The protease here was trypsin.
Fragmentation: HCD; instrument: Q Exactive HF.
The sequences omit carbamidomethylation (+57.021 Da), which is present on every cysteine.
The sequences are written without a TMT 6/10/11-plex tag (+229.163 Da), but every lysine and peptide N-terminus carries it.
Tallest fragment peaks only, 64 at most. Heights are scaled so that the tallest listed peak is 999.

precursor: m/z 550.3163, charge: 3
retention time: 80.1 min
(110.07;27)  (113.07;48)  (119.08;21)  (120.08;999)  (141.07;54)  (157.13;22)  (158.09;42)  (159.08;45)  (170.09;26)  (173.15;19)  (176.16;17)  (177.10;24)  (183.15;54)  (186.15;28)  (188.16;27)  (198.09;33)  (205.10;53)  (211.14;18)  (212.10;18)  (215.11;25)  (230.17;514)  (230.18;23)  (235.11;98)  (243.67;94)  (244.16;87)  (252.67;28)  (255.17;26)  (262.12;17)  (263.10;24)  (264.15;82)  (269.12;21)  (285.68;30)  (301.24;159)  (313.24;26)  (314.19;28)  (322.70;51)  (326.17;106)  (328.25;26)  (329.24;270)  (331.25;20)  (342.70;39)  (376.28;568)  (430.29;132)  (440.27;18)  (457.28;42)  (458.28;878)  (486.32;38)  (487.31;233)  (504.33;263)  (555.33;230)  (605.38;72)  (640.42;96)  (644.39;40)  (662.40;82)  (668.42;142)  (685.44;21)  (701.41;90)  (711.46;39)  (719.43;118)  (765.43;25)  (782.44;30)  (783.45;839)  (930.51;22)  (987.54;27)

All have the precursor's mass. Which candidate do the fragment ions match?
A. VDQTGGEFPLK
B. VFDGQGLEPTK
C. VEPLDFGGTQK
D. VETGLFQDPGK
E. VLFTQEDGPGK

Pick C, VEPLDFGGTQK. b and y ions matched: 2 for A, 2 for B, 13 for C, 3 for D and 2 for E.

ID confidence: very strong
Annotation: 376.28 = y1, 504.33 = y2, 252.67 = y2++, 605.38 = y3, 662.40 = y4, 719.43 = y5, 329.24 = b1, 458.28 = b2, 555.33 = b3, 668.42 = b4, 783.45 = b5, 930.51 = b6, 987.54 = b7, 486.32 = y2-H2O, 487.31 = y2-NH3, 244.16 = y2-NH3++, 644.39 = y4-H2O, 322.70 = y4-H2O++, 701.41 = y5-H2O, 440.27 = b2-H2O, 765.43 = b5-H2O, 301.24 = a1, 430.29 = a2, 640.42 = a4, 141.07 = GT-H2O internal, 159.08 = GT internal, 177.10 = FG-CO internal, 183.15 = PL-CO internal, 205.10 = FG internal, 211.14 = PL internal, 235.11 = DF-CO internal, 262.12 = FGG internal, 263.10 = DF internal, 326.17 = PLD internal, 120.08 = imm F, 230.17 = cleaved tag